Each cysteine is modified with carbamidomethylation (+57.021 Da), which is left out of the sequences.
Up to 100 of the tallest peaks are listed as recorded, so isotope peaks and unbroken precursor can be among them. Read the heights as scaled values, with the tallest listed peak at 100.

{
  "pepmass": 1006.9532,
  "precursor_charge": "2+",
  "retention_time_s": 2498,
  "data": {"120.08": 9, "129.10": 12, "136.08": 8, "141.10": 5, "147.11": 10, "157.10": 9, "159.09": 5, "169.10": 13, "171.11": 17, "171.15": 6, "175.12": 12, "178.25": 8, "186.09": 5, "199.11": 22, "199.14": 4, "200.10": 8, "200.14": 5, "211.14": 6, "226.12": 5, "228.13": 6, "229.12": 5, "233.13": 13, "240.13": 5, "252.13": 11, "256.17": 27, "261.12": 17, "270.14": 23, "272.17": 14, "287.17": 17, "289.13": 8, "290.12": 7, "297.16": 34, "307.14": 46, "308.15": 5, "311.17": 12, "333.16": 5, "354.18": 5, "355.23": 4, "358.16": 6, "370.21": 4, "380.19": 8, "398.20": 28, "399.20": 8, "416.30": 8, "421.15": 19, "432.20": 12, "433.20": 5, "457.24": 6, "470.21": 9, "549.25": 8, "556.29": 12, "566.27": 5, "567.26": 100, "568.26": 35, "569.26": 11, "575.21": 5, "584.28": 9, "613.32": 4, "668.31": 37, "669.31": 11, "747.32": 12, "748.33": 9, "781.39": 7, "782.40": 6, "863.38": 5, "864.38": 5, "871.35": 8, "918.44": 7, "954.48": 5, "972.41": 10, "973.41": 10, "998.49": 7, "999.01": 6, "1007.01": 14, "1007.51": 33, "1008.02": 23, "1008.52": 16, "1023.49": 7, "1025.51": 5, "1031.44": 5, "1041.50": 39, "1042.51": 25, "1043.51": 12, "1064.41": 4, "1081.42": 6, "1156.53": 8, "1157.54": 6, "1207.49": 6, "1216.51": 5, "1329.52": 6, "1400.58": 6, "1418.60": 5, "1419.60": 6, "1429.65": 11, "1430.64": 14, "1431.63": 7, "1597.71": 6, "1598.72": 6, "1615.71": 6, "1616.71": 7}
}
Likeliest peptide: TPAQWGTDDPYLTP(+15.99)FCK - 60%
Interpreted peaks:
| m/z | ion |
|---|---|
| 567.26 | y4 |
| 307.14 | y2 |
| 1041.50 | y8 |
| 668.31 | y5 |
| 568.26 | y4 isotope |
| 297.16 | internal PAQ |
| 398.20 | b4 |
| 1042.51 | y8 isotope |
| 270.14 | b3 |
| 199.11 | b2 |
| 421.15 | internal P(+15.99)FC |
| 261.12 | internal PY |
| 171.11 | a2 |
| 169.10 | internal PA |
| 233.13 | internal PY-CO |
| 1043.51 | y8 2nd isotope |
| 129.10 | y1-H2O |
| 556.29 | a5 |
| 669.31 | y5 isotope |
| 252.13 | b3-H2O |
| 972.41 | b9 |
| 973.41 | b9 isotope |
| 147.11 | y1 |
| 120.08 | imm F |
| 584.28 | b5 |
| 289.13 | y2-H2O |
| 200.10 | internal AQ |
| 380.19 | b4-H2O |
| 1156.53 | y9 |
| 549.25 | y4-H2O |
| 136.08 | imm Y |
| 399.20 | b4 isotope |
| 1616.71 | y13 isotope |
| 290.12 | y2-NH3 |
| 781.39 | y6 |
| 1023.49 | y8-H2O |
| 1157.54 | y9 isotope |
| 1597.71 | y13-H2O |
| 1615.71 | y13 |
| 1598.72 | y13-H2O isotope |
| 863.38 | y14-H2O^2+ |
| 159.09 | imm W |
| 141.10 | internal PA-CO |
| 308.15 | y2 isotope |
| 566.27 | b5-H2O |
| 370.21 | a4 |

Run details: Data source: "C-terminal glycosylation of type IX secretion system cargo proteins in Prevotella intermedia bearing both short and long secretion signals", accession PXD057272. The biological source of the sample is Prevotella intermedia ATCC 25611 = DSM 20706. Sample details: strain: ATCC 25611; medium: brain-heart infusion and tryptic soy broth with hemin, vitamin K and cysteine; time: 24 h growth. Proteolytic enzyme: trypsin. MS/MS acquired on Orbitrap Fusion Lumos.